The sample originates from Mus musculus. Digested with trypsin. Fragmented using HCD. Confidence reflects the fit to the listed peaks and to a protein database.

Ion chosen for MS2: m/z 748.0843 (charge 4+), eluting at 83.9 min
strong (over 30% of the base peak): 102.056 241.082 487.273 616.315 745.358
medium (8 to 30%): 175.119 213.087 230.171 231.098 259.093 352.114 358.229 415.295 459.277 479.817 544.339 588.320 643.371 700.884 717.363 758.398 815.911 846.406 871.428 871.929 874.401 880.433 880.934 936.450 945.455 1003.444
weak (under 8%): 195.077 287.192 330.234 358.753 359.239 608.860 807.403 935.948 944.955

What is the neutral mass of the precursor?
Mass (neutral) 2988.308 Da, computed as (m/z − 1.00728) × 4.

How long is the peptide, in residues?
The peptide has 21 residues.

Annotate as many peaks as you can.
ion	m/z
Imm-E	102.056
y1	175.119
intact tag	230.171
EE-28 internal	231.098
EE-18 internal	241.082
EE internal	259.093
b1	287.192
a2	330.234
b2	358.229
y4^2	358.753
y3	359.239
y5^2	415.295
a3	459.277
y6^2	479.817
b3	487.273
y7^2	544.339
a4	588.320
y8^2	608.860
b4	616.315
y9-98^2	643.371
y10-98^2	700.884
a5	717.363
b5	745.358
y11-98^2	758.398
y12-98^2	815.911
a6	846.406
b6	874.401
y13-98^2	880.433
y13-98^2 13C	880.934
y14-98^2	944.955
y14-98^2 13C	945.455
b7	1003.444

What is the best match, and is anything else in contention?
[TMT6plex]-GAEEEEEEEDDDS[Phospho]EEEIK[TMT6plex]AIR, 99%

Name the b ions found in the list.
b1, b2, b3, b4, b5, b6 and b7.

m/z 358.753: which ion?
The signal at m/z 358.753 corresponds to y4^2, namely the last 4 residues (KAIR), charge 2+.

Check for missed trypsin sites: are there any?
The peptide has 1, after K18.

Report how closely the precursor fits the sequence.
Against the calculated m/z of 748.0826, the error is +2.2 ppm.